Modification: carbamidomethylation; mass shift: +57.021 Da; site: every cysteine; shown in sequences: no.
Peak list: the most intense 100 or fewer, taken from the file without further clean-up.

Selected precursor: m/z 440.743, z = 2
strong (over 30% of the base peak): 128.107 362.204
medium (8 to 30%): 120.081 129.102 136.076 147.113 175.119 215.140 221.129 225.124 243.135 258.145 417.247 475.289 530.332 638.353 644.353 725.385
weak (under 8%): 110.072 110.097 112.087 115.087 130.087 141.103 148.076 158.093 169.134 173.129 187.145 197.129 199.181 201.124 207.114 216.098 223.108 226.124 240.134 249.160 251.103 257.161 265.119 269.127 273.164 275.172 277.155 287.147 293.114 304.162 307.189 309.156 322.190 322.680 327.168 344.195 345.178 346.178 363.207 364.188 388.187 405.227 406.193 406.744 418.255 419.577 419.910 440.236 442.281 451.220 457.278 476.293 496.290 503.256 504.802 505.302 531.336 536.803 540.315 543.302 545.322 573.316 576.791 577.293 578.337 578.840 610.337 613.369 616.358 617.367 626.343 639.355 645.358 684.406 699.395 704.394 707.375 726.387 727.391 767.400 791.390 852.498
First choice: (ac)-LSYISQK (90%)
Monoisotopic mass: 879.4702 Da; Matched intensity: 58%; Bonds covered: 6 of 6; Source protein: Laminin subunit gamma-2 (LAMC2, Q13753); Location: 976-982; Stretches of unproven order: none
Fragment annotation: 128.11 a1, 129.10 y1-18, 130.09 y1-17, 136.08 imm Y, 147.11 y1, 173.13 internal IS-28, 201.12 internal IS, 215.14 a2, 216.10 internal SQ, 223.11 internal SY-28, 225.12 b2-18, 243.14 b2, 249.16 internal YI-28, 251.10 internal SY, 257.16 y2-18, 258.15 y2-17, 275.17 y2, 277.16 internal YI, 344.20 y3-18, 345.18 y3-17, 346.18 internal SYI-18, 362.20 y3, 363.21 y3 iso1, 364.19 internal SYI, 388.19 b3-18, 451.22 internal SYIS, 457.28 y4-18, 475.29 y4, 476.29 y4 iso1, 638.35 y5, 639.36 y5 iso1, 707.38 y6-18, 725.39 y6, 726.39 y6 iso1, 727.39 y6 iso2

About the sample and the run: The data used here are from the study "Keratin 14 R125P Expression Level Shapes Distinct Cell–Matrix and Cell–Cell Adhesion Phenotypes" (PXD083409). The sample was prepared from Homo sapiens. Conditions of this sample: material: integrin adhesion complexes from keratinocytes; time: 72 h culture; extract: DTBP-crosslinked integrin adhesion complex isolation, in-gel trypsin digestion. The protease used was trypsin. Mass spectrometer: Q Exactive HF.